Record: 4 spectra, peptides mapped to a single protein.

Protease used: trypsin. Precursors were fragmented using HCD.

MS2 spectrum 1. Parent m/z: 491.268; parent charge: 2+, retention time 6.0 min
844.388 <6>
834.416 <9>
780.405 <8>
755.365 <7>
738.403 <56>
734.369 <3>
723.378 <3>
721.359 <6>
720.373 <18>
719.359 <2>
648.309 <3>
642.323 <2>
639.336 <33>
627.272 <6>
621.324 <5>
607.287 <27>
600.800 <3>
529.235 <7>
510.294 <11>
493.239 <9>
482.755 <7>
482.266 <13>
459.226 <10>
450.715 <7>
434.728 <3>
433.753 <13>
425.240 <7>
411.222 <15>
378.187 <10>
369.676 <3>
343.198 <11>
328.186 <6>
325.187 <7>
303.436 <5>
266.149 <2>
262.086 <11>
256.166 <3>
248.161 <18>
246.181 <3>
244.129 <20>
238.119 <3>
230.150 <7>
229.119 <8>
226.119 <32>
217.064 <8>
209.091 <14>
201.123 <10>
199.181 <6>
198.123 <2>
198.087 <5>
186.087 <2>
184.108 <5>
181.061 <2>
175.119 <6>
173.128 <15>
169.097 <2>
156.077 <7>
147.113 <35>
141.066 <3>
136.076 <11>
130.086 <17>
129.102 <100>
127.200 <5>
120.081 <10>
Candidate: DKVEVYTK
Match probability: 99%
Assigned peaks: {"y1-H2O": 129.102, "y1-NH3": 130.086, "immonium Y": 136.076, "y1": 147.113, "internal VE-CO": 201.123, "b2-H2O": 226.119, "internal VE": 229.119, "y2-H2O": 230.150, "b2": 244.129, "y2": 248.161, "b3-H2O": 325.187, "internal VEV": 328.186, "b3": 343.198, "y3": 411.222, "y7-NH3(2+)": 425.240, "y7(2+)": 433.753, "parent-H2O(2+)": 482.266, "parent-NH3(2+)": 482.755, "y4": 510.294, "y5-H2O": 621.324, "y5": 639.336, "b6": 734.369, "y6": 738.403}

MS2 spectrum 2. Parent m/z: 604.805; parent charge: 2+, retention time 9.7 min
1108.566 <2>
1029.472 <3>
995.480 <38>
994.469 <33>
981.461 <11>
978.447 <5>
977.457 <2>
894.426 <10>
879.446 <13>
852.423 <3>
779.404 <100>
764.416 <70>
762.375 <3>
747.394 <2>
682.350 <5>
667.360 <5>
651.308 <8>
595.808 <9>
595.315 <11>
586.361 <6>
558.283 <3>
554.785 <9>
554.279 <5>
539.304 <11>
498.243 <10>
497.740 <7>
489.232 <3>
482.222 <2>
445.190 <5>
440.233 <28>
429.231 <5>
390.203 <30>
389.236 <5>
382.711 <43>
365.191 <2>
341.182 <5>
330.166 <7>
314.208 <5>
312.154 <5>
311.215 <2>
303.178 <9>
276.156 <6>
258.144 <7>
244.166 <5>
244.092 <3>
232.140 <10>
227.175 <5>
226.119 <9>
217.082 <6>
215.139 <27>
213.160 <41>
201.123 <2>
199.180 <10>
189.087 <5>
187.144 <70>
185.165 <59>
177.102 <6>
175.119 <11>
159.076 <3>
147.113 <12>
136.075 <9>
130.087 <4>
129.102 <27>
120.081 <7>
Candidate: TLDDPQVHAGR
Match probability: 99%
Assigned peaks: {"y1": 175.119, "a2": 187.144, "b2": 215.139, "internal PQ": 226.119, "y2": 232.140, "y3": 303.178, "b3-H2O": 312.154, "b3": 330.166, "internal QVH": 365.191, "y7(2+)": 382.711, "y4": 440.233, "b4": 445.190, "b9(2+)": 489.232, "y9(2+)": 497.740, "y5": 539.304, "y10(2+)": 554.279, "parent-H2O(2+)": 595.808, "y6": 667.360, "y7-NH3": 747.394, "y7": 764.416, "y8": 879.446, "b9": 977.457, "y9": 994.469, "y9 isotope": 995.480}

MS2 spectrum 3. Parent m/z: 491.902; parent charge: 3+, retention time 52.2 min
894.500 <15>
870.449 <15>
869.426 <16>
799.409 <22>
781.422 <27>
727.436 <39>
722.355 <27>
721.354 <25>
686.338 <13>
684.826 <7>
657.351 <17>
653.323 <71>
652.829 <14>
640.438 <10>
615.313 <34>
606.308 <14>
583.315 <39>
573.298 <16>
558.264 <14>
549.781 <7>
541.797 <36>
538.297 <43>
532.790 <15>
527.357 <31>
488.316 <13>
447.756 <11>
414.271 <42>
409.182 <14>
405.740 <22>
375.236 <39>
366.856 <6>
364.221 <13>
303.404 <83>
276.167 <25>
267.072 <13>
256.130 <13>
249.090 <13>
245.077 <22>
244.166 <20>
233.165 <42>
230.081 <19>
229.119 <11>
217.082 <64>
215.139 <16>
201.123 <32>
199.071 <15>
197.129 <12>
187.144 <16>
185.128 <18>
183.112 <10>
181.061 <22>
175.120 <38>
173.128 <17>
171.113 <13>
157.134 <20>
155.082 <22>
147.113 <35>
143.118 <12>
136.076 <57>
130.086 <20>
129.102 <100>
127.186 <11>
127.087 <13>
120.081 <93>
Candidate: DEM[Oxidation]TSLKDYVTR
Match probability: 99%
Assigned peaks: {"immonium Y": 136.076, "y1": 175.120, "a2": 217.082, "b2": 245.077, "y2": 276.167, "y3": 375.236, "y7(2+)": 447.756, "y9-H2O(2+)": 532.790, "y4": 538.297, "y9(2+)": 541.797, "y10-CH4SO(2+)": 583.315, "y10-H2O(2+)": 606.308, "y10(2+)": 615.313, "y5": 653.323, "y6": 781.422, "y7": 894.500}

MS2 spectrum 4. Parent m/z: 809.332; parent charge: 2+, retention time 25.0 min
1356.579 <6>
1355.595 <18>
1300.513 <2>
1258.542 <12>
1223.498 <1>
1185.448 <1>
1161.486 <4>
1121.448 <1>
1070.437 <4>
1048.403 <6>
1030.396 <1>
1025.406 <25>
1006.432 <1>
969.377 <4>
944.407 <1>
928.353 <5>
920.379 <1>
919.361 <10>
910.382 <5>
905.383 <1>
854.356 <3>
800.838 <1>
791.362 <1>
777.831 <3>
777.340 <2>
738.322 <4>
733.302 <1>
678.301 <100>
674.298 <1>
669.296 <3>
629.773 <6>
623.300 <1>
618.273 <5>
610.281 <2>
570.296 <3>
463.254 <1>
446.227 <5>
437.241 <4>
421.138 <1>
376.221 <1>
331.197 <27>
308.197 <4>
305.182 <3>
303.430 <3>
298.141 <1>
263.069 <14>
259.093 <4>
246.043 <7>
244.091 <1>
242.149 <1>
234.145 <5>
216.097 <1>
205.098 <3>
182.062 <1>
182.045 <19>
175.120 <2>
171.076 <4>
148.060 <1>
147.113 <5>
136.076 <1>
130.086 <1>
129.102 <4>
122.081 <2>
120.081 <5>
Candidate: DM[Oxidation]PPLEGEDGDDPSK
Match probability: 99%
Assigned peaks: {"y1-H2O": 129.102, "y1-NH3": 130.086, "y1": 147.113, "y2": 234.145, "b2": 263.069, "internal PPL": 308.197, "y3": 331.197, "internal PPLE": 437.241, "y4": 446.227, "y6": 618.273, "internal PPLEGE": 623.300, "y12(2+)": 629.773, "y13-H2O(2+)": 669.296, "y13(2+)": 678.301, "y7": 733.302, "y9": 919.361, "y10-H2O": 1030.396, "y10": 1048.403, "y11": 1161.486, "y12": 1258.542, "y13": 1355.595}

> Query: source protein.
Heat shock protein HSP 90-alpha 1 (hsp90a.1, A0A2B4RG70).

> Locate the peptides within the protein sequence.
DKVEVYTK (145-152), DEMTSLKDYVTR (470-481), TLDDPQVHAGR (675-685), DMPPLEGEDGDDPSK (714-728).

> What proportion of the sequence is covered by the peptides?
46 of 733 residues; coverage 6%.